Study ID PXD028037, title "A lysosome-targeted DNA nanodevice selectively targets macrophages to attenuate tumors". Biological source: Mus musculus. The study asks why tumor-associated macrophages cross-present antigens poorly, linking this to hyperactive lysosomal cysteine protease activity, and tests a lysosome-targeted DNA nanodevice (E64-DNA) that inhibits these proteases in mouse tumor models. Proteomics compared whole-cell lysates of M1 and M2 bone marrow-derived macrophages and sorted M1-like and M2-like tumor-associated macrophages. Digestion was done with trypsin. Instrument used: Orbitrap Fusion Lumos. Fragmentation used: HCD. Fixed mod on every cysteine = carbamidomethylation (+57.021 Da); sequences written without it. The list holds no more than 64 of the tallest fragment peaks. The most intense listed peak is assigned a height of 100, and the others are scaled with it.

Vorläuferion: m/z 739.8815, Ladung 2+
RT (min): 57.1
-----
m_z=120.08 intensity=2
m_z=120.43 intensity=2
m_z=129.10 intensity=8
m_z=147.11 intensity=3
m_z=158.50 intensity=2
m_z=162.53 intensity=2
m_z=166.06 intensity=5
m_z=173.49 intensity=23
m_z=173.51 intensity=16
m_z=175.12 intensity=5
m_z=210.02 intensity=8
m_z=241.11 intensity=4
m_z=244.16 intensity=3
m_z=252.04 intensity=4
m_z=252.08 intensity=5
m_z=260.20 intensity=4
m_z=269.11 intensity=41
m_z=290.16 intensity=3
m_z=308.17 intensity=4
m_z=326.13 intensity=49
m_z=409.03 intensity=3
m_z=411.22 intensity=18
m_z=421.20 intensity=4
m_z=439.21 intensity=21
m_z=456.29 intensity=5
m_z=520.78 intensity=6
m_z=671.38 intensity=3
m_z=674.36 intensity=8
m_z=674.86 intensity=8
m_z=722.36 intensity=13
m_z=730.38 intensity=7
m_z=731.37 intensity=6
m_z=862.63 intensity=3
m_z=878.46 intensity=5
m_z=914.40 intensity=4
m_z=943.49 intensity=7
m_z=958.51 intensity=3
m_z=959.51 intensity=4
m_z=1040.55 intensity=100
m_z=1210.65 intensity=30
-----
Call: MHGLPGSQSQPALR
Confidence: confident
PTMs: none
Monoisotopic mass: 1477.7460 Da
Precursor mass error: +1.7 ppm
Intensity explained: 70%
Observed mass: 1477.748 Da
Interpreted peaks:
ion	m/z
y1	175.12
a2	241.11
b2	269.11
internal HGL	308.17
b3	326.13
a4	411.22
b4-H2O	421.20
b4	439.21
y4	456.29
y10^2	520.78
y6	671.38
y13^2	674.36
y13^2+i	674.86
precursor-NH3^2	731.37
y9	943.49
y10	1040.55
y12	1210.65